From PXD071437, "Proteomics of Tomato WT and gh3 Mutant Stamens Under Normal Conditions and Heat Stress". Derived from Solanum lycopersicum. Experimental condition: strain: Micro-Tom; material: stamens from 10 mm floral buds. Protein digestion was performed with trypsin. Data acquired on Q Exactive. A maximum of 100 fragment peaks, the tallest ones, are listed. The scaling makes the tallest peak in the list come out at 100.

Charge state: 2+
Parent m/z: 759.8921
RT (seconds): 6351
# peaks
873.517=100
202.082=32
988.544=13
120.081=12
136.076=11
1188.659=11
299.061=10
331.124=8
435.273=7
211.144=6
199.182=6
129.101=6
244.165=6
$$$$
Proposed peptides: {"SNESLDPLLDFLR": "90%"}
Molecular formula: C67H107N17O23
Calculated monoisotopic mass: 1517.7726 Da
Mass error: -1.9 ppm
Bonds covered: 5 of 12
Order not fixed by the main ion series: S1-N2, S4-L5, P7-D10, F11-R13
Fragment assignments:
873.517,y7
202.082,b2
988.544,y8
120.081,imm F
1188.659,y10
331.124,b3
435.273,y3
211.144,internal PL